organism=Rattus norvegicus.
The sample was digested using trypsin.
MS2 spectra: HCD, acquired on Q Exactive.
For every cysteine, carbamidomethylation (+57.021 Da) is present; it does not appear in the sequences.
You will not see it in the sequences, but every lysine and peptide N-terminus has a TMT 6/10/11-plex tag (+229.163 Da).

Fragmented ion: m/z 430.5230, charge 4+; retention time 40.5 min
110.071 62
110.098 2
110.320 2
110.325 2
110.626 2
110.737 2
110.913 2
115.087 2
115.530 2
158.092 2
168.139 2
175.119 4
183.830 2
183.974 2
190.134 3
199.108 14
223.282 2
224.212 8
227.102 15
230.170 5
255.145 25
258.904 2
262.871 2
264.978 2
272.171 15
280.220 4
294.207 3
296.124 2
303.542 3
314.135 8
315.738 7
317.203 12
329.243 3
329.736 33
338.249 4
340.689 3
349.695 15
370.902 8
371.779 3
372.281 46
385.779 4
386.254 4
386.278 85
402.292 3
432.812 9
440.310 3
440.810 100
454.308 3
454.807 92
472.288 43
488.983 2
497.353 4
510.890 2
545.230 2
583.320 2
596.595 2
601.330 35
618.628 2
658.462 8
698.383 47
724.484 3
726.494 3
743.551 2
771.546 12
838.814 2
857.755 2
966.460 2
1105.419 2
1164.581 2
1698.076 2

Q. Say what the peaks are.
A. 175.119 = y1 +R, 272.171 = y2 +P, 472.288 = y4 +SL, 601.330 = y5 +E, 698.383 = y6 +P, 349.695 = y6(2+), 658.462 = b2 +KA, 329.736 = b2(2+), 771.546 = b3 +L, 386.278 = b3(2+), 454.807 = b4(2+) +H, 303.542 = b4(3+), 158.092 = y1-NH3, 255.145 = y2-NH3, 583.320 = y5-H2O, 340.689 = y6-H2O(2+), 743.551 = a3, 199.108 = internal-PE-CO, 227.102 = internal-PE, 296.124 = internal-PES-H2O, 314.135 = internal-PES, 110.071 = imm(H), 230.170 = intact tag

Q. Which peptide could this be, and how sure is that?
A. KALHIPESLPR (prob. 0.99)

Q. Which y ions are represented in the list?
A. y1, y2, y4, y5 and y6.

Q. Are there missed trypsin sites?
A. Yes: after K1 (1 in all).

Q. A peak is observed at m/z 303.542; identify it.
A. That peak, m/z 303.542, is b4(3+): the first 4 residues (KALH), charge 3+.